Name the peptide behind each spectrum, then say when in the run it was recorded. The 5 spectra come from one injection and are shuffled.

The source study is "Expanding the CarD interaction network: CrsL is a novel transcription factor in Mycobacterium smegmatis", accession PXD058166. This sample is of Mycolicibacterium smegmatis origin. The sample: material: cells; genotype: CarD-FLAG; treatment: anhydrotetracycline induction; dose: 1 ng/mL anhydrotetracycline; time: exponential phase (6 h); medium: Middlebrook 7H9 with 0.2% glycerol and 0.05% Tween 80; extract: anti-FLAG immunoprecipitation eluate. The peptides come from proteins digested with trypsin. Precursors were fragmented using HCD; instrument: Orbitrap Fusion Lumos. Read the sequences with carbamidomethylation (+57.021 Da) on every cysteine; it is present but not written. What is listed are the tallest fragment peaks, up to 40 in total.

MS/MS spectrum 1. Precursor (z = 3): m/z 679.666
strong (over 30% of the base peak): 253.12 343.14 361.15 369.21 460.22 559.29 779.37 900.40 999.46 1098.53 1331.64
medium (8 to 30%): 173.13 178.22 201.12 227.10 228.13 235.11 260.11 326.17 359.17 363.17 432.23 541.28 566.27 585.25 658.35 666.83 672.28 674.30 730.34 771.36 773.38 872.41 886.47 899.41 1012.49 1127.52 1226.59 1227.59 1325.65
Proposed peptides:
* VTCVVVDISKDDPEVQFS [99%]
Peak identities:
- a(2), 173.13
- b(2), 201.12
- int(PE), 227.10
- int(VQ), 228.13
- y(2)-18, 235.11
- y(2), 253.12
- int(CV), 260.11
- int(PEV), 326.17
- b(3)-18, 343.14
- int(CVV), 359.17
- b(3), 361.15
- y(3)-18, 363.17
- a(4), 432.23
- b(4), 460.22
- b(5)-18, 541.28
- b(5), 559.29
- b(6), 658.35
- b(7), 773.38
- b(14)^2, 779.37
- b(8), 886.47
- b(12), 1331.64
Elution time: 52.7 minutes

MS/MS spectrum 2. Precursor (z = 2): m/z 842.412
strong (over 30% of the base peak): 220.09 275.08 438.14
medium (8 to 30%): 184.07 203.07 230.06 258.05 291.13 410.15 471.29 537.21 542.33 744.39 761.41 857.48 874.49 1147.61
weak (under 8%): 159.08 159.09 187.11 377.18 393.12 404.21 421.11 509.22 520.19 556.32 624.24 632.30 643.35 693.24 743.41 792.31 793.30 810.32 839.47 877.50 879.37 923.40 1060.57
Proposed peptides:
* CNYVSWIKQTIASN [99%]
Peak identities:
- int(AS), 159.08
- imm(W), 159.09
- int(VS), 187.11
- y(2)-17, 203.07
- y(2), 220.09
- b(2)-17, 258.05
- b(2), 275.08
- y(3), 291.13
- int(NYV), 377.18
- y(4), 404.21
- a(3), 410.15
- b(3)-17, 421.11
- b(3), 438.14
- int(IKQT), 471.29
- a(4), 509.22
- b(4)-17, 520.19
- b(4), 537.21
- int(WIKQ), 556.32
- b(5), 624.24
- b(10)-17^2, 632.30
- y(7)-18, 743.41
- y(7)-17, 744.39
- y(7), 761.41
- b(6)-18, 792.31
- b(6)-17, 793.30
- b(6), 810.32
- y(8), 874.49
- b(7), 923.40
- y(9), 1060.57
- y(10), 1147.61
Elution time: 55.9 minutes

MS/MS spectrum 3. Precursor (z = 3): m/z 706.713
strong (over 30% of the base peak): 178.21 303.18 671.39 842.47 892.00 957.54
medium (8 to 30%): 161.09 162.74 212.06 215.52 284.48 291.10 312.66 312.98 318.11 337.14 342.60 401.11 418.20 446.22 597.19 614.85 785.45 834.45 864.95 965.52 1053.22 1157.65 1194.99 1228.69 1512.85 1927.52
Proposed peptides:
* STM[+15.9949]VNDILATVLANKLN[+0.9840]GAR [98%]
Peak identities:
- a(2), 161.09
- y(3), 303.18
- b(3)-18, 318.11
- y(4), 418.20
- y(12)^2, 614.85
- y(13)^2, 671.39
- y(15)^2, 785.45
- y(16)^2, 842.47
- y(17)^2, 892.00
- y(9), 957.54
- y(18)^2, 965.52
- y(11), 1157.65
- y(12), 1228.69
Elution time: 69.0 minutes

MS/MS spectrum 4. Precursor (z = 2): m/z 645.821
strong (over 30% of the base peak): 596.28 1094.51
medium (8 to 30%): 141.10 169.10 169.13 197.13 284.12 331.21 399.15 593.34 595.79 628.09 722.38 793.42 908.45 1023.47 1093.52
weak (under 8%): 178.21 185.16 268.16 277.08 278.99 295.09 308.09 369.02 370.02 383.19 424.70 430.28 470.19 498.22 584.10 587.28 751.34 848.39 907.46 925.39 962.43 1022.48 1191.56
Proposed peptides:
* VPADN[+0.9840]AEYVGVR [99%]
Peak identities:
- int(PA-28), 141.10
- int(PA), 169.10
- a(2), 169.13
- b(2), 197.13
- b(3), 268.16
- int(PAD), 284.12
- y(3), 331.21
- b(4), 383.19
- int(PADN[+0.9840]), 399.15
- y(4), 430.28
- int(PADN[+0.9840]A), 470.19
- b(5), 498.22
- y(11)-18^2, 587.28
- y(5), 593.34
- y(11)^2, 596.28
- y(6), 722.38
- y(7), 793.42
- y(8), 908.45
- y(9), 1023.47
- y(10), 1094.51
- y(11), 1191.56
Elution time: 28.1 minutes

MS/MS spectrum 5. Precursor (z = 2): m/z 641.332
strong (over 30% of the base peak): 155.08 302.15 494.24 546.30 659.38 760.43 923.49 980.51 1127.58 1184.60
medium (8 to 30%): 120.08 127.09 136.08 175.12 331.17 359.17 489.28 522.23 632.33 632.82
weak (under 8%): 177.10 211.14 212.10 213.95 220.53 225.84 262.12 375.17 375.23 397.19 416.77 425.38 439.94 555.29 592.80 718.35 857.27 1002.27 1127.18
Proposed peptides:
* PGFGYTLGNSLR [99%]
Peak identities:
- imm(F), 120.08
- a(2), 127.09
- imm(Y), 136.08
- b(2), 155.08
- y(1), 175.12
- int(GFG), 262.12
- b(3), 302.15
- a(4), 331.17
- b(4), 359.17
- y(3), 375.23
- y(4), 489.28
- a(5), 494.24
- b(5), 522.23
- y(5), 546.30
- y(10)-18^2, 555.29
- y(11)^2, 592.80
- precursor-18^2, 632.33
- precursor-18^2 iso1, 632.82
- y(6), 659.38
- b(7)-18, 718.35
- y(7), 760.43
- y(8), 923.49
- y(9), 980.51
- y(10), 1127.58
- y(11), 1184.60
Elution time: 69.6 minutes